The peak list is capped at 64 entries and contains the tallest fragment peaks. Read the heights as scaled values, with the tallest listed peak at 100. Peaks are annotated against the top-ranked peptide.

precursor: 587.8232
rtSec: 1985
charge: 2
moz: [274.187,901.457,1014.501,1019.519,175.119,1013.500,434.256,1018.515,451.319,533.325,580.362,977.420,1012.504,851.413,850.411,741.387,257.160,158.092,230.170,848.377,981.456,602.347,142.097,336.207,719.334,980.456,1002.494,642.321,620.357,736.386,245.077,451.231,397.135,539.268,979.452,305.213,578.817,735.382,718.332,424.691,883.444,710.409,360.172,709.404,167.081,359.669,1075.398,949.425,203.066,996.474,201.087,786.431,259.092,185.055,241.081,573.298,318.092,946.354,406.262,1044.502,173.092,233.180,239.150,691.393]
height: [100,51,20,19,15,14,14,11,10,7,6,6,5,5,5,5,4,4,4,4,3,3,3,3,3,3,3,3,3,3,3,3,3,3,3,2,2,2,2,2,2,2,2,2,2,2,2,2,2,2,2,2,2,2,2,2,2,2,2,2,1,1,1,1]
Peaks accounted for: 175.119 is y1+ | 274.187 is y2+ | 573.298 is y5+ | 642.321 is y6+ | 741.387 is y7+ | 434.256 is b1+ | 533.325 is b2+ | 602.347 is b3+ | 786.431 is b5+ | 901.457 is b6+ | 158.092 is y1-NH3+ | 257.160 is y2-NH3+ | 883.444 is b6-H2O+ | 406.262 is a1+ | 578.817 is prec-H2O++ | 167.081 is internal S[-18.0106]P | 185.055 is internal SD-H2O | 203.066 is internal SD | 305.213 is intact tag
Putative peptide: [+304.2071]-EVS[-18.0106]PSDVR
Confidence: tentative
Alternatives: [+304.2071]-EVSPS[-18.0106]DVR [doubtful]
Same sequence; the site is what is uncertain.
Organism: Homo sapiens | Precursor neutral mass: 1173.632 Da

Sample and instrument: This sample is of Homo sapiens origin. Conditions of this sample: run type: fraction series; extract: Fe-NTA phosphopeptide enrichment; fraction: 17. For digestion, trypsin was used. MS2 spectra: HCD, acquired on Orbitrap Ascend.